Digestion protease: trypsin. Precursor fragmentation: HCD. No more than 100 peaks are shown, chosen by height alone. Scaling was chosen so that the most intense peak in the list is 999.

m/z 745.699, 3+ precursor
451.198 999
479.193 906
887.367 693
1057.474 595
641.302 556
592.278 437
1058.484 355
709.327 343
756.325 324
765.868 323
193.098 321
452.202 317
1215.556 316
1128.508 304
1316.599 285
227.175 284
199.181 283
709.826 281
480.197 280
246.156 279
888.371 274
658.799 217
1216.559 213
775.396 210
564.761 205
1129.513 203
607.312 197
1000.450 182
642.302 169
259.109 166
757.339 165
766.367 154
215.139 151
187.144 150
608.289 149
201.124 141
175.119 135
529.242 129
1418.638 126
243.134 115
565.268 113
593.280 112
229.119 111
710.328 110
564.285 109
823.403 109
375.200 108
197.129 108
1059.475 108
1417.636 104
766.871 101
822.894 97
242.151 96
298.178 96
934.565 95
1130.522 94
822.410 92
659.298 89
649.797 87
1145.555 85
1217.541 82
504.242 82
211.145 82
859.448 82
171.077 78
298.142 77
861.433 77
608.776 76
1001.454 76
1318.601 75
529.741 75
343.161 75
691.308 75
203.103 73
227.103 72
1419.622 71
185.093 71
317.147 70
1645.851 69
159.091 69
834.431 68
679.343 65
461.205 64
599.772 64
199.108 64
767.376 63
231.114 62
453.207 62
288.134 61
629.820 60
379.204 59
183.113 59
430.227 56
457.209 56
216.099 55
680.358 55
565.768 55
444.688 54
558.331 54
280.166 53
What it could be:
1. [-17.0265]-QFGYLILTTSAGIMDHEEAR 99%
Mods: cyclisation to pyroglutamate on the N-terminus
Molecular formula: C99H151N25O32S
Intensity explained: 76%
Bond coverage: 17 of 19
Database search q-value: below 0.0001
Order not shown by the fragments: Q1-F2, G3-Y4
Annotation:
175.119 → y1
185.093 → int(TT-H2O)
187.144 → int(LT-CO)
197.129 → int(LT-H2O)
199.181 → int(LI-CO)
203.103 → int(TT)
215.139 → int(LT)
216.099 → int(SAG)
227.175 → int(LI)
231.114 → a2
242.151 → int(AGI)
246.156 → y2
259.109 → b2
288.134 → a3
317.147 → int(TSAG)
375.200 → y3
451.198 → a4
452.202 → a4+i
453.207 → a4+2i
479.193 → b4
480.197 → b4+i
504.242 → y4
529.242 → y9²⁺
529.741 → y9²⁺+i
564.285 → a5
564.761 → y10²⁺
592.278 → b5
593.280 → b5+i
599.772 → y11-NH3²⁺
641.302 → y5
642.302 → y5+i
649.797 → y12-H2O²⁺
658.799 → y12²⁺
659.298 → y12²⁺+i
709.327 → y13²⁺
709.826 → y13²⁺+i
710.328 → y13²⁺+2i
756.325 → y6
765.868 → y14²⁺
766.367 → y14²⁺+i
766.871 → y14²⁺+2i
767.376 → y14²⁺+3i
822.410 → y15²⁺
887.367 → y7
888.371 → y7+i
1000.450 → y8
1001.454 → y8+i
1057.474 → y9
1058.484 → y9+i
1128.508 → y10
1129.513 → y10+i
1130.522 → y10+2i
1215.556 → y11
1216.559 → y11+i
1316.599 → y12
1417.636 → y13
1418.638 → y13+i